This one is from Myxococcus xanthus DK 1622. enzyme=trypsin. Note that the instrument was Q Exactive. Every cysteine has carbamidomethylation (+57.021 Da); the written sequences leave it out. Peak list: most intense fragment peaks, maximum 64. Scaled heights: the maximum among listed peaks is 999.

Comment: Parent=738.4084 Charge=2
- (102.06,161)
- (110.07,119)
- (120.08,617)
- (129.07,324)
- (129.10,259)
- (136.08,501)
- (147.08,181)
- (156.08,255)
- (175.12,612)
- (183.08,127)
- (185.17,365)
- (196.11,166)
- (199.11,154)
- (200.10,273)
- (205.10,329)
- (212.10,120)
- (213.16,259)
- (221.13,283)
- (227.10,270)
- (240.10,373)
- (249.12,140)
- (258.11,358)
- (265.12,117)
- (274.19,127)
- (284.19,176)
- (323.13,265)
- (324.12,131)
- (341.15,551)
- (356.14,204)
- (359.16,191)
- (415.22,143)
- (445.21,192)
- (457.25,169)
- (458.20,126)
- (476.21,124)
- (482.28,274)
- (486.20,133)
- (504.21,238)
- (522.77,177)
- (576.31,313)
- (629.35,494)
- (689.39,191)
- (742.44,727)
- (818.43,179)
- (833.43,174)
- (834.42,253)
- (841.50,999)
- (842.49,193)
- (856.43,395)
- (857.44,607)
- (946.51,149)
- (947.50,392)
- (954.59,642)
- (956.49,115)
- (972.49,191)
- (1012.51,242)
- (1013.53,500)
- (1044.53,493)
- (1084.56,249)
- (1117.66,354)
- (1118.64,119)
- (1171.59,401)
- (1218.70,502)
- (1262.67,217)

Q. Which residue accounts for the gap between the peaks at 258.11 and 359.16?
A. The distance between the peaks is 101.05, which fits the residue mass of threonine (T), 101.05.

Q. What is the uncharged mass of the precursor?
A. Subtract 1.00728 from the m/z and multiply the result by 2: 1474.802 Da.

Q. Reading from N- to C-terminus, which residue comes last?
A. That is arginine (R).

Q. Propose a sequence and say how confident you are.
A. EQTYLVIFHAVR
Probability: 90%

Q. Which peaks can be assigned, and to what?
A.
- 102.06: a1
- 110.07: Imm-H
- 120.08: Imm-F
- 136.08: Imm-Y
- 175.12: y1
- 185.17: int. LV-CO
- 213.16: int. LV
- 240.10: b2-H2O
- 258.11: b2
- 265.12: int. TY
- 274.19: y2
- 341.15: b3-H2O
- 359.16: b3
- 482.28: y4
- 504.21: b4-H2O
- 629.35: y5
- 742.44: y6
- 841.50: y7
- 954.59: y8
- 1117.66: y9
- 1218.70: y10

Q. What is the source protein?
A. Lipoprotein (MXAN_2722, Q1D8T4), residues 269 to 280.